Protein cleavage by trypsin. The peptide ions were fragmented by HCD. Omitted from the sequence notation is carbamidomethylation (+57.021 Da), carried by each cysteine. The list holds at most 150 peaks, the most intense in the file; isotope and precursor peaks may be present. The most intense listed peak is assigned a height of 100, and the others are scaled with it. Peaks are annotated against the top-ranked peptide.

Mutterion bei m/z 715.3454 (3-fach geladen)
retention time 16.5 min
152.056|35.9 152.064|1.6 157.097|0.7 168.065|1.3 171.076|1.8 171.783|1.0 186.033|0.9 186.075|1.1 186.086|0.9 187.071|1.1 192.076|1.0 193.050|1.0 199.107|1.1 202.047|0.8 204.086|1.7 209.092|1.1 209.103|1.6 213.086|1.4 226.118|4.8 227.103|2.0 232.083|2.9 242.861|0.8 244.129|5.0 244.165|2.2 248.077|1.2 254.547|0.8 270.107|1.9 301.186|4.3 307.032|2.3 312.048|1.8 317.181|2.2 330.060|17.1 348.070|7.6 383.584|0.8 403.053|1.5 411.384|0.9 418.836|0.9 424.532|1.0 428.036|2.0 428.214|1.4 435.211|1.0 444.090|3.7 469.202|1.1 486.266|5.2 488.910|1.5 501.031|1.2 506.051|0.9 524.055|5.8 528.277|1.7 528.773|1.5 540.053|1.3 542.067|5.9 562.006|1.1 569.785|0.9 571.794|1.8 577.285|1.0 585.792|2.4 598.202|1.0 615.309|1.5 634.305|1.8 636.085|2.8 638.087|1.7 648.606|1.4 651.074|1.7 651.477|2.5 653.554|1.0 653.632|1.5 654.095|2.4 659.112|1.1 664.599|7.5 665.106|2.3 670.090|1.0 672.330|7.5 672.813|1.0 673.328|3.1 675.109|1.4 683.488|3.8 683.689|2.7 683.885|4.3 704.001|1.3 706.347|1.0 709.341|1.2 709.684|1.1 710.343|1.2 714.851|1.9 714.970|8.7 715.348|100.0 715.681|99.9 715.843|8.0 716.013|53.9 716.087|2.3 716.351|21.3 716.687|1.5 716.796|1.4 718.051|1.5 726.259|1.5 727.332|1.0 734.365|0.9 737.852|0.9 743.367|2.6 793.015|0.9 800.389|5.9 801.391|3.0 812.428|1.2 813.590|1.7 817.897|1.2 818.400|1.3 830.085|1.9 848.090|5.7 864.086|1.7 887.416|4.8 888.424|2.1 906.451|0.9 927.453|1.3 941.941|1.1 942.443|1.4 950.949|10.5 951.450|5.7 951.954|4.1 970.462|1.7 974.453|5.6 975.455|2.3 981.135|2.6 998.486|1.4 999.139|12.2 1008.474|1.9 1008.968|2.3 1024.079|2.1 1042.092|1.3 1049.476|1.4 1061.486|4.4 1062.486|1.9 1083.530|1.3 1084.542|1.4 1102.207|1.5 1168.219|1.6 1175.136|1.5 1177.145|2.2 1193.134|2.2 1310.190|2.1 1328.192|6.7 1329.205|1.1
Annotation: 244.17 = y2 +PK | 301.19 = y3 +G | 486.27 = y5 +GQ | 615.31 = y6 +E | 672.33 = y7 +G | 743.37 = y8 +A | 800.39 = y9 +G | 887.42 = y10 +S | 974.45 = y11 +S | 1061.49 = y12 +S | 634.31 = y21+++ | 1008.47 = y22++ +D | 244.13 = b2 +KD | 428.21 = b4 +PS | 970.46 = b10 | 1083.53 = b11 +L | 585.79 = b12++ +S | 435.21 = y10-H2O++ | 942.44 = y21-NH3++ | 226.12 = b2-H2O | 227.10 = b2-NH3 | 709.34 = prec-H2O+++ | 715.35 = prec+++ | 186.09 = int. GAG | 673.33 = y7 M+1 | 715.68 = prec+++ M+1 | 716.01 = prec+++ M+2 | 716.35 = prec+++ M+3 | 801.39 = y9 M+1 | 888.42 = y10 M+1 | 975.46 = y11 M+1 | 1008.97 = y22++ M+1 | 1062.49 = y12 M+1 | 1084.54 = b11 M+1
Possible sequences: {"KDPSKN[+0.9840]QGGGLSSSGAGEGQGPK": "80%", "KDPSKNQ[+0.9840]GGGLSSSGAGEGQGPK": "15%"}
Localization is not certain.
Precursor neutral mass: 2143.014 Da